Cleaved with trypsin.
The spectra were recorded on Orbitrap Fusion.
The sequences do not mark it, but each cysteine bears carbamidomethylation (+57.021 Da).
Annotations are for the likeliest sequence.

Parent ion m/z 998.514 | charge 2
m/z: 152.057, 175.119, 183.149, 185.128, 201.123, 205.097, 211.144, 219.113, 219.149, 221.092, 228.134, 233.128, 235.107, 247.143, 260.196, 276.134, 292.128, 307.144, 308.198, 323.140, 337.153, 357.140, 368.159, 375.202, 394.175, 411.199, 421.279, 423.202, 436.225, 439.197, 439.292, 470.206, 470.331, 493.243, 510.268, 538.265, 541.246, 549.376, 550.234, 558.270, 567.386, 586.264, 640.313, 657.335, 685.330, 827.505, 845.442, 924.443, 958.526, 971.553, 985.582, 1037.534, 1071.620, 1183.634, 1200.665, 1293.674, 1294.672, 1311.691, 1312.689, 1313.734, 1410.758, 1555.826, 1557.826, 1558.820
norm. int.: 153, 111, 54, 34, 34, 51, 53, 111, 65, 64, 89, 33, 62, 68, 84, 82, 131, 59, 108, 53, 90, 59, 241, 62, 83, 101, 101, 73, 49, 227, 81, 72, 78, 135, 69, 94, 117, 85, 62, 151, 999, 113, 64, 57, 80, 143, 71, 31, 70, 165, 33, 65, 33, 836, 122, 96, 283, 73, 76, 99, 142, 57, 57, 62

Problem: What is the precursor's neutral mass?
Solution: Subtract 1.00728 from the m/z and multiply the result by 2: 1995.013 Da.

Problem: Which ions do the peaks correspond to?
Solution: y2 +LK (260.196), y4 +PI (470.331), y5 +P (567.386), y7 +PY (827.505), y9 +GS (971.553), y11 +PD (1183.634), y12 +Q (1311.691), y13 +V (1410.758), y14 +F (1557.826), b2 +FG (205.097), b3 +Y (368.159), b4 +A (439.197), b5 +F (586.264), b6 +V (685.330), y12-H2O (1293.674), y12-NH3 (1294.672), a4 (411.199), a5 (558.270), a6 (657.335), PI-CO internal (183.149), PI internal (211.144), AF internal (219.113), FV-CO internal (219.149), GY internal (221.092), VQ internal (228.134), YA internal (235.107), FV internal (247.143), GYA internal (292.128), PPI internal (308.198), PDGS internal (357.140), FVQ internal (375.202), PPIL internal (421.279), y12 isotope (1312.689), y14 isotope (1558.820)

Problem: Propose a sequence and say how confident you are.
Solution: FGYAFVQPDGSPYPPILK (99%)

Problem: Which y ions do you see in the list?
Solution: y2, y4, y5, y7, y9, y11, y12, y13 and y14.

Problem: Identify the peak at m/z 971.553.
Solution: The annotation at m/z 971.553 is y9, which stands for the last 9 residues (GSPYPPILK), charge 1+.

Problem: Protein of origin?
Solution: Metallo-beta-lactamase domain-containing protein (SPO2743, Q5LPV6, Ruegeria pomeroyi), residues 121 to 138.